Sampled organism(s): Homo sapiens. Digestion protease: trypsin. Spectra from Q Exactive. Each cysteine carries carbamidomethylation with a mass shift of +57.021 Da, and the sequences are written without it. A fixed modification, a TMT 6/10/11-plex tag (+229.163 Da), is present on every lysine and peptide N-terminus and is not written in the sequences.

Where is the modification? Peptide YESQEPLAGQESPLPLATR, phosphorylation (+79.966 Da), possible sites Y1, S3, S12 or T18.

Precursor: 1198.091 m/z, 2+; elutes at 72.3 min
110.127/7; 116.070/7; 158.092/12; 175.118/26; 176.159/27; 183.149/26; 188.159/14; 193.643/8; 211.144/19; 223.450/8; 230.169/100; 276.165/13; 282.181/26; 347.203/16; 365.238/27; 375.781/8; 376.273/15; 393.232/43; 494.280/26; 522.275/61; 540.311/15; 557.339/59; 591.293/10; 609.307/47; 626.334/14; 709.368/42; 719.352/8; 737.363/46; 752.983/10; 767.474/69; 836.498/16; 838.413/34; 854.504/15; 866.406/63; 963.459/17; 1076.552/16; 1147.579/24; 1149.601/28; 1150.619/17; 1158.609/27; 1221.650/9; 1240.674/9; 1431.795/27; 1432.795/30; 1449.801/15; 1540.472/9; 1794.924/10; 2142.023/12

S12 accounts for y3 at 347.203, y5 at 557.339 and y7 at 767.474, which T18 cannot do. The evidence from b3 at 609.307, b4 at 737.363 and b5 at 866.406 fits S12 and not S3. ion(s): b2 at 522.275, b3 at 609.307 and b5 at 866.406 | fits: S12 | does not fit: Y1. S12 is the site: YESQEPLAGQES[+79.9663]PLPLATR.

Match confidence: confident, 99%
Explained peaks: y1 (175.118); y2 (276.165); y3 (347.203); y5 (557.339); y7 (767.474); b1 (393.232); b2 (522.275); b3 (609.307); b4 (737.363); b5 (866.406); b6 (963.459); b7 (1076.552); b8 (1147.579); y1-NH3 (158.092); y5-NH3 (540.311); y8-H3PO4 (836.498); y11-H3PO4 (1150.619); y12-H3PO4 (1221.650); y14-H3PO4 (1431.795); b3-H2O (591.293); b4-H2O (719.352); a1 (365.238); a2 (494.280); a4 (709.368); a5 (838.413); internal-PL-CO (183.149); internal-PL (211.144); internal-PLA (282.181); intact tag (230.169); y14-H3PO4 13C (1432.795)